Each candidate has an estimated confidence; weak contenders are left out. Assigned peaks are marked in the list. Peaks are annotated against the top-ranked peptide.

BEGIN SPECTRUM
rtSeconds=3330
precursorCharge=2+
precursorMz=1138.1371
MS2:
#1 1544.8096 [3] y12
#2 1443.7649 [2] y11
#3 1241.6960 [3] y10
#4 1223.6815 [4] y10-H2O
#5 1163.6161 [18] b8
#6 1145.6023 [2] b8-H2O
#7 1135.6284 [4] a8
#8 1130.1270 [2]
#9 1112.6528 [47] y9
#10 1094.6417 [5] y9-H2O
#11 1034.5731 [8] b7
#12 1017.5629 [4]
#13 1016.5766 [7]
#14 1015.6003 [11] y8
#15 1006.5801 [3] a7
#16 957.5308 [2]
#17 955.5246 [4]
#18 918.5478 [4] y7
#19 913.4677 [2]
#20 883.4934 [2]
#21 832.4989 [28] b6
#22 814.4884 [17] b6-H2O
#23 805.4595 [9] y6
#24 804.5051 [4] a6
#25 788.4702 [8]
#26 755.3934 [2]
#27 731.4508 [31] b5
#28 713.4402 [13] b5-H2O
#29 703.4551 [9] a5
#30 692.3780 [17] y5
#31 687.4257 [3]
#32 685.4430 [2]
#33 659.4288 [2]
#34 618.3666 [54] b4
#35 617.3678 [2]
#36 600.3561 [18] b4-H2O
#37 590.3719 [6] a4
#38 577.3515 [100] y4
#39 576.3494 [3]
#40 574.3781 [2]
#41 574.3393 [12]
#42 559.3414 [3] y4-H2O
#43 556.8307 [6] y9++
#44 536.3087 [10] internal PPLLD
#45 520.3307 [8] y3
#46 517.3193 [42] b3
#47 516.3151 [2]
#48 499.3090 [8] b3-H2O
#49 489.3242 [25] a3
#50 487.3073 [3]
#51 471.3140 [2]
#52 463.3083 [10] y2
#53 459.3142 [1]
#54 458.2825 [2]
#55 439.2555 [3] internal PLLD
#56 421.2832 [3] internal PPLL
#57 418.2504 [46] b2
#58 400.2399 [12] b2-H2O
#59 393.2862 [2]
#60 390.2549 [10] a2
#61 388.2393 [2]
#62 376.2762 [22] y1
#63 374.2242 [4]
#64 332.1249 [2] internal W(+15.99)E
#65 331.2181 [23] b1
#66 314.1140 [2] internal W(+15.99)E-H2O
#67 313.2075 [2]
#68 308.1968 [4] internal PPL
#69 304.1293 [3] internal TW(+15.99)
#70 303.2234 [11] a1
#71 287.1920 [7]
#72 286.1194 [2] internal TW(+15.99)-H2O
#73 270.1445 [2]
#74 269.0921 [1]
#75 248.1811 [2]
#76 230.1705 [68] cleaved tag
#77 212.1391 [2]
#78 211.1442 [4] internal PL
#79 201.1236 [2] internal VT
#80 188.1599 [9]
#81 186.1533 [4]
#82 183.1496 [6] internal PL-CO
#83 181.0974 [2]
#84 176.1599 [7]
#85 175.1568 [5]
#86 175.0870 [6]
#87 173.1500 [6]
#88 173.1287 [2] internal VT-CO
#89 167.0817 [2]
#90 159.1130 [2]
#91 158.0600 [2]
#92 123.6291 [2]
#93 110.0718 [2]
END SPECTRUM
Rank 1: (+229.16)-TSVTLTW(+15.99)EPPLLDGGSK(+229.16) [good]
Modified residues: a TMT 6/10/11-plex tag on the N-terminus, oxidation on W7 and a TMT 6/10/11-plex tag on K17; Chemical formula: C97[13C]8H169N21[15N]2O32; Monoisotopic mass: 2274.2513 Da; Precursor error: +3.7 ppm; Explained intensity: 84%; Protein: Titin (Ttn, A2ASS6); Residues: 23755-23771

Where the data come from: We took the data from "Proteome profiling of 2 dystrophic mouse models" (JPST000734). The specimen is from Mus musculus. Conditions of this sample: strain: C57BL/6 background; material: tibialis anterior muscle; health: mixed: healthy and Duchenne muscular dystrophy models; multiplexed genotypes: wild type, mdx, mdx52 (3 mice each); fraction: IEF fraction 41. The sample was digested using trypsin. The spectra come from Q Exactive, and fragmentation was by HCD.